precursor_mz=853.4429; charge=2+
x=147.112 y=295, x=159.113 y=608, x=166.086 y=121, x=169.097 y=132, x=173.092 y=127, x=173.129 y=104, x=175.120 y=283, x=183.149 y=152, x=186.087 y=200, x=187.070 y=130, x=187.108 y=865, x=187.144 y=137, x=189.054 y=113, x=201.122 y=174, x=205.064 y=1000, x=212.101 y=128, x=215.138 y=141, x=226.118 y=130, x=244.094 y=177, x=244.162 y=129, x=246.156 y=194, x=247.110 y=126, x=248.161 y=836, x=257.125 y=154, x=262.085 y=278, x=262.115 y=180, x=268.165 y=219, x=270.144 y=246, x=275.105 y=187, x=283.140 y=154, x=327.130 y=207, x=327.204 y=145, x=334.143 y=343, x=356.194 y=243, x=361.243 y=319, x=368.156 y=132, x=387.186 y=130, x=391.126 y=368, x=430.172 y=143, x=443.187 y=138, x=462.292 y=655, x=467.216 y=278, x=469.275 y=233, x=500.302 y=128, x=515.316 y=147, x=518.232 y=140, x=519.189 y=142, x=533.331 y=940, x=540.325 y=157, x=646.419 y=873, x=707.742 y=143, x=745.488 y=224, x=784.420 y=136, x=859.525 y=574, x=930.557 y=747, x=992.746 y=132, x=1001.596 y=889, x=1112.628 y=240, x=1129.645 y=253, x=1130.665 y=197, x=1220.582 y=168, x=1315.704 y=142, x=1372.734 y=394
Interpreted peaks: 147.112 -> y(1) | 159.113 -> a(2) | 169.097 -> b(2)-H2O | 173.092 -> int. AT | 186.087 -> int. AN | 187.070 -> int. GE | 187.108 -> b(2) | 187.144 -> int. TI-CO | 205.064 -> int. M(+15.99)G | 215.138 -> int. TI | 244.094 -> int. GGE | 247.110 -> int. VM(+15.99) | 248.161 -> y(2) | 257.125 -> int. AAN | 262.085 -> int. M(+15.99)GG | 270.144 -> b(3)-CH4SO | 327.204 -> int. NVL | 334.143 -> b(3) | 356.194 -> int. AANV | 361.243 -> y(3) | 391.126 -> int. M(+15.99)GGE | 430.172 -> b(5)-H2O | 462.292 -> y(4) | 515.316 -> y(5)-H2O | 533.331 -> y(5) | 646.419 -> y(6) | 745.488 -> y(7) | 859.525 -> y(8) | 930.557 -> y(9) | 1001.596 -> y(10) | 1112.628 -> y(11)-NH3 | 1129.645 -> y(11) | 1315.704 -> y(13) | 1372.734 -> y(14)
Leading candidate: SVM(+15.99)GGEQAANVLATITK 0.99
Modified residues: oxidation on M3; Precursor error: -0.2 ppm; Explained intensity: 73%; Source protein: Methylcrotonoyl-CoA carboxylase beta chain, mitochondrial (MCCC2, Q9HCC0); Position in protein: 471-487; Species: Homo sapiens

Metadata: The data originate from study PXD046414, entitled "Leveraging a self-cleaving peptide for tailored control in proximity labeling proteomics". Taxonomy: Homo sapiens. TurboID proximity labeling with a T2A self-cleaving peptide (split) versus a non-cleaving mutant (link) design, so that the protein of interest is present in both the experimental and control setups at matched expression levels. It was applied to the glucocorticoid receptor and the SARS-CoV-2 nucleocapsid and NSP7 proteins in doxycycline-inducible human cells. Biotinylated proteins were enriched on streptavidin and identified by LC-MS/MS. Sample details: material: cells; extract: streptavidin pull-down of biotinylated proteins. The peptides come from proteins digested with trypsin. Measured on Q Exactive HF. Peaks come from MaxQuant's processed lists, in which most multiply charged fragments are given as 1+.